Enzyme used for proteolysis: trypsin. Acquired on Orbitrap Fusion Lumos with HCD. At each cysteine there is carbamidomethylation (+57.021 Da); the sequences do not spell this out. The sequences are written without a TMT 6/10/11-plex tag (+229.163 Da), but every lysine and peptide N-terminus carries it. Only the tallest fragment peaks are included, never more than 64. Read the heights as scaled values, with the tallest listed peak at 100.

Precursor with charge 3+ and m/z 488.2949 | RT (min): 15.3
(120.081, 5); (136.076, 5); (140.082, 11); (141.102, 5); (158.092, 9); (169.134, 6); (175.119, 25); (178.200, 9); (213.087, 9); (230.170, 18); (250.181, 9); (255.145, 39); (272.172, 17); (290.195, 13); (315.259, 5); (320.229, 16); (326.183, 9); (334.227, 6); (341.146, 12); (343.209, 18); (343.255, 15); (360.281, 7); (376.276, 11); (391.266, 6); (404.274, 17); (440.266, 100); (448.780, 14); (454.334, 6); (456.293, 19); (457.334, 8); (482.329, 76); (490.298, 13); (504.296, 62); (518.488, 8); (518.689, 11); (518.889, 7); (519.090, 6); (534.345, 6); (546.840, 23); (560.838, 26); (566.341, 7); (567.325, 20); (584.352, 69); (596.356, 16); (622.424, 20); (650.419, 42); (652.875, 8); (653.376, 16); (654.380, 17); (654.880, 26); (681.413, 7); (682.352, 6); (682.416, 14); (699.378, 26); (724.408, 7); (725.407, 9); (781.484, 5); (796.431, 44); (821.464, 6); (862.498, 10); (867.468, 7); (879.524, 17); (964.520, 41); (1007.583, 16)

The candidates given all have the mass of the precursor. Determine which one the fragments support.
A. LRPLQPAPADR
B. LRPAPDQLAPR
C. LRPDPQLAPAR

Option B: LRPAPDQLAPR. A count of matched b and y ions gives 5 for A, 18 for B and 7 for C.

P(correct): 0.99
Peak annotations:
- y1-NH3, 158.092
- y1, 175.119
- internal-PD, 213.087
- tag ion, 230.170
- b2^2, 250.181
- y2-NH3, 255.145
- y2, 272.172
- b3-NH3^2, 290.195
- a1, 315.259
- y3-NH3, 326.183
- b4^2, 334.227
- internal-PDQ, 341.146
- y3, 343.209
- b1, 343.255
- b6^2, 440.266
- y4, 456.293
- b2-NH3, 482.329
- b7^2, 504.296
- b8^2, 560.838
- y5-NH3, 567.325
- y5, 584.352
- b9^2, 596.356
- b4-NH3, 650.419
- y6-NH3, 682.352
- y6, 699.378
- y7, 796.431
- b6-NH3, 862.498
- y8, 867.468
- b6, 879.524
- y9, 964.520
- b7, 1007.583